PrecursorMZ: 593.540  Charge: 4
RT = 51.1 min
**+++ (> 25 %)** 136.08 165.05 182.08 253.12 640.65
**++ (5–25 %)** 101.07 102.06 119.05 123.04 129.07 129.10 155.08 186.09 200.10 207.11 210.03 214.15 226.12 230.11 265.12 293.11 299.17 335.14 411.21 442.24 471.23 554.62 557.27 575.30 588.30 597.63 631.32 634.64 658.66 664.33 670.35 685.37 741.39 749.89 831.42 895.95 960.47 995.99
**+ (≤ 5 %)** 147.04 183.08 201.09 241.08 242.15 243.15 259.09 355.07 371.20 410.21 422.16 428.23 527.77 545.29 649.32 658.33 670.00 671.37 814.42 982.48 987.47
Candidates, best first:
- AGNKADLANKRMVEYEEAQAY (very strong)
Mods: none
Theoretical neutral mass: 2370.1274 Da
Backbone bonds with an ion: 14 of 20
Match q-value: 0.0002
Precursor neutral mass: 2370.131 Da
Ions assigned:
101.07	a2
102.06	E immonium
129.07	b2
136.08	Y immonium
182.08	y1
183.08	internal-EA-H2O
186.09	internal-AN
200.10	internal-AQ
201.09	internal-EA
241.08	internal-EE-H2O
253.12	y2
259.09	internal-EE
265.12	internal-EY-CO
293.11	internal-EY
299.17	internal-LAN
371.20	b4
422.16	internal-EYE
442.24	b5
554.62	b15³⁺
557.27	b6
597.63	b16³⁺
640.65	b17³⁺
664.33	b18³⁺
670.35	b7
685.37	b13²⁺
741.39	b8
749.89	b14²⁺
831.42	b15²⁺
895.95	b16²⁺
960.47	b17²⁺
987.47	b18-NH3²⁺
995.99	b18²⁺

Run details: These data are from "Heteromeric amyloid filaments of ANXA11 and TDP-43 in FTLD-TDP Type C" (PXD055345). organism=Homo sapiens. Experimental condition: material: prefrontal cortex, sarkosyl-insoluble filament extract; clinical group: FTLD-TDP type C; extract: sarkosyl-insoluble, chymotrypsin digest; fraction: 2. The proteins underwent chymotrypsin digestion. The instrument was Q Exactive Plus, and the fragmentation method was HCD.